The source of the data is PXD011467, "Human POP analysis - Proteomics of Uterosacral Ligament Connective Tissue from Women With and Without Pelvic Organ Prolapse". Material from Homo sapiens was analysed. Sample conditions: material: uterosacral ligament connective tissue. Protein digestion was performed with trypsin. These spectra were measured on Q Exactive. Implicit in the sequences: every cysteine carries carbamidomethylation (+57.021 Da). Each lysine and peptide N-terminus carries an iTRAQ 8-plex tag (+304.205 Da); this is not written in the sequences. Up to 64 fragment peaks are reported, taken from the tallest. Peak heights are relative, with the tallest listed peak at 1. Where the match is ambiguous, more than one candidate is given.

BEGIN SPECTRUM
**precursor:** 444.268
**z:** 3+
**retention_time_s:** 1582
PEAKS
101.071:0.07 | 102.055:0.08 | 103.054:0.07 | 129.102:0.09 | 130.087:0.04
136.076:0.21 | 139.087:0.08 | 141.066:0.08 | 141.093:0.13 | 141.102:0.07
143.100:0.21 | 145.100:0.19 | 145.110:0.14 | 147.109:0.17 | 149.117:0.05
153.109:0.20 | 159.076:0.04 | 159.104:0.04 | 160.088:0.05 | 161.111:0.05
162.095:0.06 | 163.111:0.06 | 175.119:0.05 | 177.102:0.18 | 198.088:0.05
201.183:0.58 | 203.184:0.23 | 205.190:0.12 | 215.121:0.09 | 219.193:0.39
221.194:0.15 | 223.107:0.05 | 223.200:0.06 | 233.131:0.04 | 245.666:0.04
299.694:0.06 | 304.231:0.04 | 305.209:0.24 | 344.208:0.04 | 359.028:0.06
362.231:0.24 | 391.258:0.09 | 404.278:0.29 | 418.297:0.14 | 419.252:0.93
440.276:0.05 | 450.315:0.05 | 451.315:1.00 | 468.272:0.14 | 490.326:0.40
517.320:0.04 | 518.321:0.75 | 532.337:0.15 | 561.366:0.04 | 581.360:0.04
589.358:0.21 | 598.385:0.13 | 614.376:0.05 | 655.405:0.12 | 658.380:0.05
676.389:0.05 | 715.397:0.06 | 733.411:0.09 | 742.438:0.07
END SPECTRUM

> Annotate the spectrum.
internal AS-H2O = 141.066, internal AS = 159.076, y2++ = 299.694, cleaved tag = 305.209, b1 = 362.231, a2 = 391.258, b2 = 419.252, y1 = 451.315, a3 = 490.326, b3 = 518.321, a4 = 561.366, y2-NH3 = 581.360, b4 = 589.358, y2 = 598.385, y3 = 655.405, b5-H2O = 658.380, b5 = 676.389, b6-H2O = 715.397, b6 = 733.411, y4 = 742.438

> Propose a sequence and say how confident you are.
- GGVASGFK | 0.99

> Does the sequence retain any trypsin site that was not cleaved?
Missed cleavages: none.